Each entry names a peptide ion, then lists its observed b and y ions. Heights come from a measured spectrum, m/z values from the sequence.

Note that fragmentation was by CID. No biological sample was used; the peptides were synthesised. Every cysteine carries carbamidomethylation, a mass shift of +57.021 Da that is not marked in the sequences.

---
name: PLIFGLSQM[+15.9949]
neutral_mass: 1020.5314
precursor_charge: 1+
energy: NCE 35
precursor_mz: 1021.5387
peak_mz: [924.486, 856.493, 811.402, 728.434, 698.318, 641.402, 551.249, 528.318, 494.228, 471.297, 381.144, 324.228, 294.112]
rel_int: [70, 889, 859, 709, 809, 999, 280, 480, 180, 90, 120, 40, 40]
ann: ["y8", "b8", "y7", "b7", "y6", "b6", "y5", "b5", "y4", "b4", "y3", "b3", "y2"]

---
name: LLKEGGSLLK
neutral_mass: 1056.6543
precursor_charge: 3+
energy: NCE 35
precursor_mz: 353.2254
peak_mz: [798.472, 703.398, 685.388, 574.356, 472.792, 460.313, 456.282, 416.250, 399.740, 373.281, 260.197, 242.660, 227.175, 147.113]
rel_int: [10, 70, 20, 10, 839, 20, 10, 999, 10, 30, 30, 40, 100, 30]
ann: ["b8", "y7", "b7", "y6", "y9++", "y4", "b9++", "y8++", "b8++", "y3", "y2", "b4++", "b2", "y1"]

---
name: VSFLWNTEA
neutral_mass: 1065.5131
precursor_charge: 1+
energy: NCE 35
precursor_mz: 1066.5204
peak_mz: [977.473, 967.452, 880.420, 848.430, 747.382, 733.352, 633.340, 620.267, 447.260, 434.188]
rel_int: [999, 37, 171, 378, 292, 97, 329, 219, 61, 12]
ann: ["b8", "y8", "y7", "b7", "b6", "y6", "b5", "y5", "b4", "y4"]

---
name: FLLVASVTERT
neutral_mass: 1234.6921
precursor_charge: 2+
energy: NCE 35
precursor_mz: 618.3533
peak_mz: [1116.641, 975.547, 960.540, 862.463, 831.497, 763.394, 730.450, 692.357, 631.381, 605.325, 558.824, 544.349, 506.257, 488.277, 473.312, 431.735, 405.209, 374.244, 276.167, 261.160]
rel_int: [40, 230, 10, 250, 40, 470, 80, 310, 30, 90, 999, 220, 260, 80, 150, 40, 70, 170, 30, 140]
ann: ["b10", "y9", "b9", "y8", "b8", "y7", "b7", "y6", "b6", "y5", "b10++", "b5", "y4", "y9++", "b4", "y8++", "y3", "b3", "y2", "b2"]

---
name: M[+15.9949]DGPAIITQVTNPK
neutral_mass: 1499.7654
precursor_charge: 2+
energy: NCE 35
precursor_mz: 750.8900
peak_mz: [1257.614, 1238.710, 1181.689, 1143.571, 1084.636, 1042.524, 1013.599, 943.455, 900.515, 815.397, 787.431, 714.349, 686.383, 619.859, 601.265, 591.348, 558.325, 488.181, 459.256, 358.208, 320.091, 263.070, 244.166]
rel_int: [200, 80, 190, 90, 30, 60, 280, 40, 999, 30, 529, 200, 140, 80, 230, 50, 100, 70, 90, 100, 20, 30, 100]
ann: ["b12", "y12", "y11", "b11", "y10", "b10", "y9", "b9", "y8", "b8", "y7", "b7", "y6", "y12++", "b6", "y11++", "y5", "b5", "y4", "y3", "b3", "b2", "y2"]

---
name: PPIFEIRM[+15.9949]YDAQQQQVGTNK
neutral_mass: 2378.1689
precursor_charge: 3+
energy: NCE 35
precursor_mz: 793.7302
peak_mz: [1216.592, 1141.565, 1117.039, 1101.565, 1093.039, 1060.017, 1036.497, 1030.528, 1009.494, 1000.528, 980.983, 962.963, 931.449, 902.469, 898.441, 867.419, 853.493, 841.899, 803.390, 774.410, 763.849, 739.361, 697.392, 675.332, 646.352, 639.813, 608.799, 584.308, 582.299, 518.293, 515.767, 500.768, 455.265, 427.250, 419.225, 362.203, 308.197, 261.156]
rel_int: [111, 833, 111, 721, 222, 55, 611, 222, 111, 55, 389, 111, 333, 166, 500, 444, 111, 55, 166, 611, 111, 333, 111, 166, 222, 999, 166, 333, 166, 222, 55, 111, 111, 55, 389, 55, 111, 111]
ann: ["y11", "y19++", "b19++", "y10", "y18++", "b18++", "y17++", "y9", "b17++", "b8", "b16++", "y16++", "b15++", "y8", "y15++", "b14++", "b7", "y14++", "b13++", "y7", "y13++", "b12++", "b6", "b11++", "y6", "b10++", "y11++", "b5", "b9++", "y5", "y9++", "b8++", "b4", "b7++", "y4", "y3", "b3", "y2"]

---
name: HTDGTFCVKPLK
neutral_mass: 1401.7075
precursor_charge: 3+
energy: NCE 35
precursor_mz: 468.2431
peak_mz: [918.377, 819.309, 744.444, 659.278, 633.332, 628.808, 584.413, 582.808, 572.266, 525.294, 523.740, 512.210, 485.345, 459.692, 446.260, 411.162, 410.158, 372.725, 357.250, 354.141, 330.143, 292.710, 260.197, 243.176, 239.114, 147.113]
rel_int: [139, 55, 194, 305, 555, 500, 333, 333, 111, 194, 28, 166, 194, 999, 222, 55, 55, 194, 250, 83, 83, 55, 55, 28, 111, 139]
ann: ["b8", "b7", "y6", "b6", "y11++", "b11++", "y5", "y10++", "b10++", "y9++", "b9++", "b5", "y4", "b8++", "y7++", "b4", "b7++", "y6++", "y3", "b3", "b6++", "y5++", "y2", "y4++", "b2", "y1"]